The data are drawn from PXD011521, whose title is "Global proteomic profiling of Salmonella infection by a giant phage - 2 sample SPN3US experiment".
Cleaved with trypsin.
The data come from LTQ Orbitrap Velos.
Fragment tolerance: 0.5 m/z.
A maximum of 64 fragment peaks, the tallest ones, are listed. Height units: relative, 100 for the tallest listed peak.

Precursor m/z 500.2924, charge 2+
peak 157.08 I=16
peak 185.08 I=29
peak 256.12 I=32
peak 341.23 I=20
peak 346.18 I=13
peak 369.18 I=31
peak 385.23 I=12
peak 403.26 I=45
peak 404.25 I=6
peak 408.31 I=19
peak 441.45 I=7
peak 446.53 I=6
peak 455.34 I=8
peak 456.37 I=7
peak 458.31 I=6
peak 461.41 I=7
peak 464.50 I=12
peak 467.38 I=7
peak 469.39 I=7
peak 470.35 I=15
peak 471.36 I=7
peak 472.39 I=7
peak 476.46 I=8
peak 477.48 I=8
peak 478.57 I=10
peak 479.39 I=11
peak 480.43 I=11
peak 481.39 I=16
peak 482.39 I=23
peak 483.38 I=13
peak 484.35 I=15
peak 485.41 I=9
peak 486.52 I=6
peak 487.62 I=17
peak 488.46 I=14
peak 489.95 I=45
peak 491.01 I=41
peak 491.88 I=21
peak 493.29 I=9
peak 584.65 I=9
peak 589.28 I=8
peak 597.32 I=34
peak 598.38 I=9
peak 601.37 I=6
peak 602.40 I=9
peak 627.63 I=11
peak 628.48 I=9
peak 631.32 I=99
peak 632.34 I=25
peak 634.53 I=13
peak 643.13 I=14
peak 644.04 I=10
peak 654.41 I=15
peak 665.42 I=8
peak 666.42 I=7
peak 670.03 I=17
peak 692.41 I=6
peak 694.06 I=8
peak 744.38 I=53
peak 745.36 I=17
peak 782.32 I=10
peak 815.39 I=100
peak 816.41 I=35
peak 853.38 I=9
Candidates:
* ALAIEVGQAK [very strong]
Theoretical neutral mass: 998.5760 Da
Matched intensity: 55%
Order taken from the database: A1-L2, E5-V6
Assignments: 346.18 -> y(3) +QAK | 403.26 -> y(4) +G | 631.32 -> y(6) +EV | 744.38 -> y(7) +I | 815.39 -> y(8) +A | 408.31 -> y(8)++ | 185.08 -> b(2) +AL | 256.12 -> b(3) +A | 369.18 -> b(4) +I | 597.32 -> b(6) +EV | 654.41 -> b(7) +G | 782.32 -> b(8) +Q | 853.38 -> b(9) +A | 385.23 -> y(4)-H2O | 157.08 -> a(2) | 341.23 -> a(4) | 404.25 -> y(4) 13C | 598.38 -> b(6) 13C | 632.34 -> y(6) 13C | 745.36 -> y(7) 13C | 816.41 -> y(8) 13C